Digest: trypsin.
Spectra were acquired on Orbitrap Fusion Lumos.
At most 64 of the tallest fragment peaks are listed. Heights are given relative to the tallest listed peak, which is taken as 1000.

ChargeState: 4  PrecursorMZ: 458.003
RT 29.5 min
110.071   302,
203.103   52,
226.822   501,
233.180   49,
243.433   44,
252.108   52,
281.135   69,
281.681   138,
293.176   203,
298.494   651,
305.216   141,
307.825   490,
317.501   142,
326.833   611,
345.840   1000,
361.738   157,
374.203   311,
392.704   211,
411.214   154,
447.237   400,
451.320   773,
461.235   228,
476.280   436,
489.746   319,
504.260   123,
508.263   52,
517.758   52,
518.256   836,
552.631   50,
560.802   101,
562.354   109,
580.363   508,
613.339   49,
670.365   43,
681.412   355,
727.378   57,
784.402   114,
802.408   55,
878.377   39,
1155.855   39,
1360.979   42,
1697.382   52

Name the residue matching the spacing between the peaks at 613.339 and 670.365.
gap=57.026; residue=glycine (G); residue mass=57.021

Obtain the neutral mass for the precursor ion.
1827.983 Da, from (m/z − 1.00728) × 4.

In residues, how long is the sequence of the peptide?
Residues: 14.

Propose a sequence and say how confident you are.
1. (tmtpro)-GGGHGGGHGGLTEK(tmtpro) - very high

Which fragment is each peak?
- 110.07: Imm-H
- 252.11: int(GGH)
- 281.68: y2-H2O++
- 305.22: tag ion
- 307.83: b8+++
- 326.83: b9+++
- 345.84: b10+++
- 392.70: b7++
- 451.32: y1
- 461.24: b8++
- 476.28: b3
- 489.75: b9++
- 518.26: b10++
- 562.35: y2-H2O
- 580.36: y2
- 613.34: b4
- 670.37: b5
- 681.41: y3
- 727.38: b6
- 784.40: b7

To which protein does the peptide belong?
Fibronectin type-III domain-containing protein (Bd3610, Q6MHD9), residues 28 to 41.

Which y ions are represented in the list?
y1, y2 and y3.

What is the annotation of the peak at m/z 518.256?
The signal at m/z 518.256 corresponds to b10++, namely the first 10 residues (GGGHGGGHGG), charge 2+.

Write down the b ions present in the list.
b3, b4, b5, b6, b7, b8, b9 and b10.